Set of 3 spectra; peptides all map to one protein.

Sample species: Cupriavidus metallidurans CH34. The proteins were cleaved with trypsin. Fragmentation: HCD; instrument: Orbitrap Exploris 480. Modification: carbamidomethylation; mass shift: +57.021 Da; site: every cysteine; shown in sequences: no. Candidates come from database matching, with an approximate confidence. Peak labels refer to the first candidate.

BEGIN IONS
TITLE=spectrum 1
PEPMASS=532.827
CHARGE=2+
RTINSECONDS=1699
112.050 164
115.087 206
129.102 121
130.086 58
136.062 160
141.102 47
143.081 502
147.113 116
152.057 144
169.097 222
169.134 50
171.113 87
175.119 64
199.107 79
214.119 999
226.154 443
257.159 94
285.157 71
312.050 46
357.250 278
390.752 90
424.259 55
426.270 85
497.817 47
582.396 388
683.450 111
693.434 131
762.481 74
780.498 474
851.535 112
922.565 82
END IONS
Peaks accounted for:
m/z 147.11: y_1 +K
m/z 357.25: y_3 +PL
m/z 582.40: y_5 +PK
m/z 683.45: y_6 +T
m/z 780.50: y_7 +P
m/z 390.75: y_7^2+
m/z 851.54: y_8 +A
m/z 426.27: y_8^2+
m/z 922.57: y_9 +A
m/z 143.08: b_2 +AA
m/z 214.12: b_3 +A
m/z 285.16: b_4 +A
m/z 129.10: y_1-18
m/z 130.09: y_1-17
m/z 762.48: y_7-18
m/z 115.09: a_2
m/z 257.16: a_4
m/z 141.10: internal-AP-28
m/z 169.10: internal-AP
m/z 171.11: internal-PT-28
m/z 199.11: internal-PT
m/z 226.15: internal-PK
Putative IDs:
1) AAAAPTPKPLK (very high)

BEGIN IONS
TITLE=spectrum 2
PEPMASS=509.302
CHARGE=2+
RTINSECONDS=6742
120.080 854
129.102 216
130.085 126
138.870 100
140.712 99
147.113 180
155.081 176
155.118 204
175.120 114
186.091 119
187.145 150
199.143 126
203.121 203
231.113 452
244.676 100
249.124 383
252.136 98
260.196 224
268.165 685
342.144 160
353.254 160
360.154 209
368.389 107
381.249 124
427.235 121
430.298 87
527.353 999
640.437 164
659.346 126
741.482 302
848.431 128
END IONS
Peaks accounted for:
m/z 147.11: y_1 +K
m/z 260.20: y_2 +L
m/z 430.30: y_4 +GL
m/z 527.35: y_5 +P
m/z 640.44: y_6 +L
m/z 741.48: y_7 +T
m/z 129.10: y_1-18
m/z 130.09: y_1-17
m/z 360.15: b_3-18
m/z 249.12: a_2
m/z 155.08: internal-PG
m/z 268.17: internal-LPG
m/z 381.25: internal-LPGL
m/z 120.08: imm. F
Putative IDs:
1) EFTLPGLLK (very high)

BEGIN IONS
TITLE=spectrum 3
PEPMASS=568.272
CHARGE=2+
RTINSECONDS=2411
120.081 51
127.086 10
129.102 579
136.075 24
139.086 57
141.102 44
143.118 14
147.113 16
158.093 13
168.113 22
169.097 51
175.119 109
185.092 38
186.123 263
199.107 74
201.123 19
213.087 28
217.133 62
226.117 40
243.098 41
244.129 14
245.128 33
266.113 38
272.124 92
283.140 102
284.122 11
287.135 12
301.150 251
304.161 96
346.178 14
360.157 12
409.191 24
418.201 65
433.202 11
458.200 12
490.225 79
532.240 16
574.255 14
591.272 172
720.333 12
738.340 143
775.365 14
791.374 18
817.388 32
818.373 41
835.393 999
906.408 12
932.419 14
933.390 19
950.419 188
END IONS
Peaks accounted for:
m/z 175.12: y_1 +R
m/z 304.16: y_2 +E
m/z 433.20: y_3 +E
m/z 490.23: y_4 +G
m/z 591.27: y_5 +T
m/z 738.34: y_6 +F
m/z 835.39: y_7 +P
m/z 418.20: y_7^2+
m/z 950.42: y_8 +D
m/z 186.12: b_2 +GK
m/z 301.15: b_3 +D
m/z 158.09: y_1-17
m/z 287.14: y_2-17
m/z 720.33: y_6-18
m/z 817.39: y_7-18
m/z 818.37: y_7-17
m/z 409.19: y_7-18^2+
m/z 933.39: y_8-17
m/z 168.11: b_2-18
m/z 169.10: b_2-17
m/z 283.14: b_3-18
m/z 284.12: b_3-17
m/z 185.09: internal-DP-28
m/z 213.09: internal-DP
m/z 217.13: internal-PF-28
m/z 244.13: internal-KD
m/z 245.13: internal-PF
m/z 346.18: internal-PFT
m/z 360.16: internal-DPF
m/z 532.24: internal-PFTGE
m/z 120.08: imm. F
Putative IDs:
1) GKDPFTGEER (very high)

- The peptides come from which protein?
  Histone-like DNA-binding protein (Rmet_4742, Q1LE22).

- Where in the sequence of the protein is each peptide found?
  AAAAPTPKPLK (120-130), EFTLPGLLK (175-183), GKDPFTGEER (197-206).

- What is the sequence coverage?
  30 of 230 amino acid residues (13%).